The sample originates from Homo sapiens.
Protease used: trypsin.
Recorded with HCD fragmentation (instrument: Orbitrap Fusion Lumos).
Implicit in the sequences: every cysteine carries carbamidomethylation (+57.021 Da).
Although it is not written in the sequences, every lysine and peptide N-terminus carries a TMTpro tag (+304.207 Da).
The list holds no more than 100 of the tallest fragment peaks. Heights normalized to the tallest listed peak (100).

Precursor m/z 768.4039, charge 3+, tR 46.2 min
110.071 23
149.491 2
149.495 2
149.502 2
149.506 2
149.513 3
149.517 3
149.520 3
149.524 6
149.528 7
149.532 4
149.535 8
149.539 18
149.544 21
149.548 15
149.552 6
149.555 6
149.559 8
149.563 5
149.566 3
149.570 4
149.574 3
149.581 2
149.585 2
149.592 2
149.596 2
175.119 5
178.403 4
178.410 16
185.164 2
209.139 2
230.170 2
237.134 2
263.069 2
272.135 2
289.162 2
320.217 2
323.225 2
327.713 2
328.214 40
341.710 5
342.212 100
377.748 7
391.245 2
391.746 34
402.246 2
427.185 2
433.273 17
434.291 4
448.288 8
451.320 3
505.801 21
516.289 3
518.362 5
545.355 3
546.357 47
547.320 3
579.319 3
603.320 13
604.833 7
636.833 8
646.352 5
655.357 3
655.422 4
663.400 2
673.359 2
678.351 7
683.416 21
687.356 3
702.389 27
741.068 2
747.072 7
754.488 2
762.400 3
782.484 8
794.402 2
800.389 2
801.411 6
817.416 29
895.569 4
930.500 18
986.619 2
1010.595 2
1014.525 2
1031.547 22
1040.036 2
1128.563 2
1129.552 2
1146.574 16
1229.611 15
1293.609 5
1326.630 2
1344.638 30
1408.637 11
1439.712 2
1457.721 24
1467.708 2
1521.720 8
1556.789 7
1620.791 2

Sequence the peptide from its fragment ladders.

Since the precursor at m/z 768.4039 has charge 3+, its neutral mass is 2302.190 Da.

y series, C-terminal end first, starting from the mass of water plus a proton (19.018):
y1 175.119: +156.101 = R
y2 289.162: +114.043 = N
y3 402.246: +113.084 = L/I
y4 516.289: +114.043 = N
y5 603.320: +87.031 = S
y6 702.389: +99.069 = V
y7 817.416: +115.027 = D
y8 930.500: +113.084 = L/I
y9 1031.547: +101.047 = T
y10 1146.574: +115.027 = D
y11 1293.609: +147.035 = M(+15.99)
y12 1408.637: +115.028 = D
y13 1521.720: +113.083 = L/I
y14 1620.791: +99.071 = V
The whole peptide (MH+) lies 682.41 above the last y ion, matching residues left unassigned

b ladder as read from the N-terminus, with a proton (1.007) as the base:
b1 433.273: +432.266 = Q with the terminal +304.21
b2 546.357: +113.084 = L/I
b3 683.416: +137.059 = H
b4 782.484: +99.068 = V
b5 895.569: +113.085 = L/I
b6 1010.595: +115.026 = D

For the matched peptide, QIHVIDM[+15.9949]DTIDVSNLNR, the calculated mass is 2302.191 Da. The mass differences alone cannot distinguish L from I.

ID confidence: very high, 99%
Fragment assignments: 175.119 = y1 +R, 289.162 = y2 +N, 402.246 = y3 +L, 516.289 = y4 +N, 603.320 = y5 +S, 702.389 = y6 +V, 817.416 = y7 +D, 930.500 = y8 +I, 1031.547 = y9 +T, 1146.574 = y10 +D, 1293.609 = y11 +M[+15.9949], 1408.637 = y12 +D, 1521.720 = y13 +I, 1620.791 = y14 +V, 433.273 = b1 +Q, 546.357 = b2 +I, 683.416 = b3 +H, 342.212 = b3^2+, 782.484 = b4 +V, 391.746 = b4^2+, 895.569 = b5 +I, 448.288 = b5^2+, 1010.595 = b6 +D, 505.801 = b6^2+, 579.319 = b7^2+ +M[+15.9949], 636.833 = b8^2+ +D, 687.356 = b9^2+ +T, 801.411 = b11^2+ +ID, 272.135 = y2-NH3, 800.389 = y7-NH3, 1014.525 = y9-NH3, 1128.563 = y10-H2O, 1129.552 = y10-NH3, 1229.611 = y11-CH4SO, 1344.638 = y12-CH4SO, 1457.721 = y13-CH4SO, 1556.789 = y14-CH4SO, 678.351 = b9-H2O^2+, 518.362 = a2, 655.422 = a3, 754.488 = a4, 747.072 = p-CH4SO^3+, 762.400 = p-H2O^3+, 209.139 = HV-CO internal, 237.134 = HV internal, 263.069 = DM[+15.9949] internal, 110.071 = imm(H)